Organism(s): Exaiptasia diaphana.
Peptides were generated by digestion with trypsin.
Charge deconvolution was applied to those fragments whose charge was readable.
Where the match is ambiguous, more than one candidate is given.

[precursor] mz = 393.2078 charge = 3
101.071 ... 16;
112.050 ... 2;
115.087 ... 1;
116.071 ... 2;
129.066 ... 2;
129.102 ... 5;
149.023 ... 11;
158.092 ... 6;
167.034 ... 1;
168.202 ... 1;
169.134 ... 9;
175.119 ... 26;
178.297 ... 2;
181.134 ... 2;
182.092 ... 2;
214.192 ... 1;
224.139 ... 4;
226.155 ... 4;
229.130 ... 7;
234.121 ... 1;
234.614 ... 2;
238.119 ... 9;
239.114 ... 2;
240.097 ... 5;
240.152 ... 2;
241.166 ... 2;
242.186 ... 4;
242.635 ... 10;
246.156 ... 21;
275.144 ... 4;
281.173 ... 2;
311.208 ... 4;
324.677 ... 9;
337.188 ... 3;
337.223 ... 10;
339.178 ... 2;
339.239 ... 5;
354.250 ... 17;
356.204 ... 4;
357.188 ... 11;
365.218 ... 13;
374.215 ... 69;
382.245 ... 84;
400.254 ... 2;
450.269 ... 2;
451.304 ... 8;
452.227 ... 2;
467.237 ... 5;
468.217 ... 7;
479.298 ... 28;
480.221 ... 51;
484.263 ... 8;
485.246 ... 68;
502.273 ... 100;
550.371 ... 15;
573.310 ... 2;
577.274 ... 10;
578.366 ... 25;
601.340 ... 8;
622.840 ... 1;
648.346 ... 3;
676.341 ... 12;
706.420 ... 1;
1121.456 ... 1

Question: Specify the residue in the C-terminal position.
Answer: R, that is, arginine.

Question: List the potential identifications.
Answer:
1. KIS[Phospho]APVQQAR | 0.99

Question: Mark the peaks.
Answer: 101.07 imm. Q | 158.09 y1-17 | 175.12 y1 | 214.19 a2 | 229.13 y2-17 | 240.15 b5-98^2 | 242.19 b2 | 246.16 y2 | 311.21 b3-98 | 356.20 y3-18 | 357.19 y3-17 | 374.22 y3 | 382.25 b4-98 | 452.23 a4 | 479.30 b5-98 | 480.22 b4 | 484.26 y4-18 | 485.25 y4-17 | 502.27 y4 | 577.27 b5 | 578.37 b6-98 | 601.34 y5 | 648.35 a6 | 676.34 b6 | 706.42 b7-98

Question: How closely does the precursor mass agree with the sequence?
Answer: The expected m/z is 393.2078, making the error 0.0 ppm.

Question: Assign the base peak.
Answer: m/z 502.273 is due to y4, that is, the last 4 residues (QQAR), charge 1+.

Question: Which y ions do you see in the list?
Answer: y1, y2, y3, y4 and y5.

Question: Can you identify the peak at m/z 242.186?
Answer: m/z 242.186: b2, the first 2 residues (KI), charge 1+.